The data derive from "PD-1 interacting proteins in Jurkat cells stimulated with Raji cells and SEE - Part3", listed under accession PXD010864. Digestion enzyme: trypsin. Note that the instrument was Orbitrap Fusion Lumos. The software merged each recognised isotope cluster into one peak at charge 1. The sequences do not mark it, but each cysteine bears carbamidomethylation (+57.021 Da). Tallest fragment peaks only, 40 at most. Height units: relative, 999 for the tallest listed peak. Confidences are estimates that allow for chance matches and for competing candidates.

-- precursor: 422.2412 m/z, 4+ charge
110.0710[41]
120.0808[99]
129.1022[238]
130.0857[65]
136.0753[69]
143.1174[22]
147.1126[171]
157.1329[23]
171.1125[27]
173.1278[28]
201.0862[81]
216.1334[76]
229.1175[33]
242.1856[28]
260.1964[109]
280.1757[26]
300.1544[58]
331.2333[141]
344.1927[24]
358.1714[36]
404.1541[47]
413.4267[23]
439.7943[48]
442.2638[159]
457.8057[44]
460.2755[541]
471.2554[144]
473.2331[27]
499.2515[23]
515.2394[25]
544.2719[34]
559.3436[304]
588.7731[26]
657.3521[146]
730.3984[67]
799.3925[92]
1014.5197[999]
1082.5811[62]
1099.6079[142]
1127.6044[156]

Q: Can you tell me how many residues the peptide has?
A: 15 amino acid residues.

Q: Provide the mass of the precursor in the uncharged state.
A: 1684.936 Da, obtained as 4 × (m/z − 1.00728).

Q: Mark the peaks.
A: 147.1126 is y1 +K | 260.1964 is y2 +L | 331.2333 is y3 +A | 460.2755 is y4 +E | 559.3436 is y5 +V | 280.1757 is y5++ | 216.1334 is b2 +SK | 344.1927 is b3 +Q | 473.2331 is b4 +E | 544.2719 is b5 +A | 657.3521 is b6 +L | 1014.5197 is b9 +KND | 1127.6044 is b10 +L | 129.1022 is y1-H2O | 130.0857 is y1-NH3 | 242.1856 is y2-H2O | 442.2638 is y4-H2O | 499.2515 is b9-NH3++ | 1099.6079 is a10 | 201.0862 is int EA | 229.1175 is int DL | 300.1544 is int VEA | 358.1714 is int KND | 471.2554 is int LKND

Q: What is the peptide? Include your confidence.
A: SKQEALKNDLVEALK (confidence 0.99)

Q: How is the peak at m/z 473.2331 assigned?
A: That peak, m/z 473.2331, is b4: the first 4 residues (SKQE), charge 1+.